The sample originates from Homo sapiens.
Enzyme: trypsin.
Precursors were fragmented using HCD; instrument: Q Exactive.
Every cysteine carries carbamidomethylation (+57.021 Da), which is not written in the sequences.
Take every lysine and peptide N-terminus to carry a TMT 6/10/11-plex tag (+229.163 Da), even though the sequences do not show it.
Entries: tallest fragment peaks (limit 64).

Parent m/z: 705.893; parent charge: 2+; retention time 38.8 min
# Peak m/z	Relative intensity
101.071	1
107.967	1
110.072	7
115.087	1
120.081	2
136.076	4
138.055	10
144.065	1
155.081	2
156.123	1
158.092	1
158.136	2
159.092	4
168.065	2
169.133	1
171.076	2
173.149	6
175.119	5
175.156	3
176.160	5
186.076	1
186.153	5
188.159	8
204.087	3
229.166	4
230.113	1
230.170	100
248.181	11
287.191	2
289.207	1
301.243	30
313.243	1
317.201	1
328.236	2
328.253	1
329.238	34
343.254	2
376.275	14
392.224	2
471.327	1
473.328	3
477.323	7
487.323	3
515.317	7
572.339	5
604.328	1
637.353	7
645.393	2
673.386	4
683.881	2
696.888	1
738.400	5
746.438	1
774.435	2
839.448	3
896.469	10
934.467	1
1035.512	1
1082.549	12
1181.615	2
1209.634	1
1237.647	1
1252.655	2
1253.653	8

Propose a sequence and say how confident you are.
VWGTTCTK (99%)

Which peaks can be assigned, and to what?
m/z 159.092: imm W
m/z 230.170: whole tag
m/z 301.243: a1
m/z 329.238: b1
m/z 376.275: y1
m/z 477.323: y2
m/z 487.323: a2
m/z 515.317: b2
m/z 572.339: b3
m/z 637.353: y3
m/z 645.393: a4
m/z 673.386: b4
m/z 696.888: p-H2O^2+
m/z 738.400: y4
m/z 746.438: a5
m/z 774.435: b5
m/z 839.448: y5
m/z 896.469: y6
m/z 934.467: b6
m/z 1035.512: b7
m/z 1082.549: y7